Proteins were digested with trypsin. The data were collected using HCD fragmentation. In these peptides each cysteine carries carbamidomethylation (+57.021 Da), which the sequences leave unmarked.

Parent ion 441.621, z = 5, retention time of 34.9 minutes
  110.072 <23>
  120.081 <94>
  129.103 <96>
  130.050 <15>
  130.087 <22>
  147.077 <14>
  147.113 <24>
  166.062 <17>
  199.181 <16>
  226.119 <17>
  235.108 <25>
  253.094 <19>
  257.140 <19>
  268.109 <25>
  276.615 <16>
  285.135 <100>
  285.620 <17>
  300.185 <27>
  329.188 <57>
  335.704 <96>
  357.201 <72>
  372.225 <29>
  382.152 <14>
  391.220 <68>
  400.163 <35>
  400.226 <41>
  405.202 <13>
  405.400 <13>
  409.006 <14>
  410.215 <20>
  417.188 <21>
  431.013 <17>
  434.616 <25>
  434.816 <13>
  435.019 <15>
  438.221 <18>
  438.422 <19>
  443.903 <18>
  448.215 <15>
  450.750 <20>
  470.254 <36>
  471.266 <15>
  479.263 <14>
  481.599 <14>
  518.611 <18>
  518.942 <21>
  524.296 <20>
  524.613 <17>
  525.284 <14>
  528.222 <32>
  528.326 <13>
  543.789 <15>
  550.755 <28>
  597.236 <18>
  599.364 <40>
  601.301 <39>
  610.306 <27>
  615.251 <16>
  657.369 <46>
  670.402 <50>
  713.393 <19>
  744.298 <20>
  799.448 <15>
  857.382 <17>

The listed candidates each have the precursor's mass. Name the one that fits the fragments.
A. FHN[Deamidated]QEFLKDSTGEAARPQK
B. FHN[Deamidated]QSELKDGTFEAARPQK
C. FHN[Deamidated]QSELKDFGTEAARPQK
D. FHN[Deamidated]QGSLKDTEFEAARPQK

Answer: C
The number of matched b and y ions is 13 for A, 17 for B, 19 for C and 12 for D.

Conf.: 0.90
Also possible: FHNQ[Deamidated]SELKDFGTEAARPQK (prob. 0.05)
Interpreted peaks under the best match: y1 = 147.113; y3 = 372.225; y4 = 528.326; y5 = 599.364; y5²⁺ = 300.185; y6 = 670.402; y6²⁺ = 335.704; y7 = 799.448; y7²⁺ = 400.226; y8²⁺ = 450.750; y9²⁺ = 479.263; y11²⁺ = 610.306; b2 = 285.135; b3 = 400.163; b4 = 528.222; b5 = 615.251; b6 = 744.298; b7 = 857.382; b9²⁺ = 550.755; y1-H2O = 129.103; y1-NH3 = 130.087; y7-H2O²⁺ = 391.220; y9-H2O²⁺ = 470.254; y10-H2O²⁺ = 543.789; y11-H2O²⁺ = 601.301; b3-H2O = 382.152; a2 = 257.140; int. PQ = 226.119; int. HN[Deamidated] = 253.094; imm H = 110.072; imm F = 120.081